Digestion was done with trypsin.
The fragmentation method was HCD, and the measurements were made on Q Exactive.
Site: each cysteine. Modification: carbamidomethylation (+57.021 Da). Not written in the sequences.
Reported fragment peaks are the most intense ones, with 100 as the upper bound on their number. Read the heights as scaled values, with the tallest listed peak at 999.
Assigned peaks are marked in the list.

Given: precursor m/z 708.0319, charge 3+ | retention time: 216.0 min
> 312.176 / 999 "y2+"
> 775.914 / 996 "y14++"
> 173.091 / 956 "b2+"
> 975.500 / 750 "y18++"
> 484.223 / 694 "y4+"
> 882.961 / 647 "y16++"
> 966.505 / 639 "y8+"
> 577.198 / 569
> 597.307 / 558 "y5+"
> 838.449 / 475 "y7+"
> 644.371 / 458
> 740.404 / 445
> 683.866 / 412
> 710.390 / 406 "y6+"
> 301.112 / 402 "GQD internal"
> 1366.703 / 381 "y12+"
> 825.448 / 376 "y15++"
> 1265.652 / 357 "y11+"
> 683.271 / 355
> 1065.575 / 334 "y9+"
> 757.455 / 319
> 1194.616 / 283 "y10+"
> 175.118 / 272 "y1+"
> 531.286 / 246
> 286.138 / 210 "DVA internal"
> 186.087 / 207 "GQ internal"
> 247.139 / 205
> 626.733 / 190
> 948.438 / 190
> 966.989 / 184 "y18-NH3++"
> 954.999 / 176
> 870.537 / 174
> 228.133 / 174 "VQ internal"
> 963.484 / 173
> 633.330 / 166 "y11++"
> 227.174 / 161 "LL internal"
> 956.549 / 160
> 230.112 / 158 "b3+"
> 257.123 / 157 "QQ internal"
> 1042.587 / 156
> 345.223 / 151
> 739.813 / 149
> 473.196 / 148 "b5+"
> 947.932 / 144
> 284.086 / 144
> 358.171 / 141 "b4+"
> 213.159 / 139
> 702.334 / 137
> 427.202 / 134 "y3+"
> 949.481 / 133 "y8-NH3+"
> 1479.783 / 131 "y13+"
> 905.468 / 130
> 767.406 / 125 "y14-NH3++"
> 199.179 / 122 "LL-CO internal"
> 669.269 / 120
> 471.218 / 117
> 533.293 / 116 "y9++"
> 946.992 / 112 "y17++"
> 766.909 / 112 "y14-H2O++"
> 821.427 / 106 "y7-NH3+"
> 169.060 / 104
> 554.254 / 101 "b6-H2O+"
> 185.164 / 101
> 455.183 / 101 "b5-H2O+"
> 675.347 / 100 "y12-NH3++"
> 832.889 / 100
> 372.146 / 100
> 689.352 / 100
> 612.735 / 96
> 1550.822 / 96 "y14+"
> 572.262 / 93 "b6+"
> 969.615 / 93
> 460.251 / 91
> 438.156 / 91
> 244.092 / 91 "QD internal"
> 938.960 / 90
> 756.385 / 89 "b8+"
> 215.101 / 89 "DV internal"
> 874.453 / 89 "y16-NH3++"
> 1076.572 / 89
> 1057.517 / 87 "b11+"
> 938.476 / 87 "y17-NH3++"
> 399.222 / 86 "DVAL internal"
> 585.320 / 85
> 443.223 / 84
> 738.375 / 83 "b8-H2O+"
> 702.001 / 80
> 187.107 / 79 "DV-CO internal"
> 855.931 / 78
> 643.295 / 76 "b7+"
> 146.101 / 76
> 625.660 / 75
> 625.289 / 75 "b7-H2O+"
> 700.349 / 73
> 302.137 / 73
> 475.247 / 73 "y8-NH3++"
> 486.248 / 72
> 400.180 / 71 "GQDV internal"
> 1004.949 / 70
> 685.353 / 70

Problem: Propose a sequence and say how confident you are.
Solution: {"TAGQDVALTAEVQQLLGDHR": "confident, 99%"}

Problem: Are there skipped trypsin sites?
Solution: Zero.

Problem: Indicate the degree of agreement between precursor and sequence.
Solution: Referenced to the computed m/z of 708.0344, the error is -3.6 ppm.

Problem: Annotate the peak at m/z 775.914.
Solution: That's y14++ at m/z 775.914, in other words the last 14 residues (ALTAEVQQLLGDHR), charge 2+.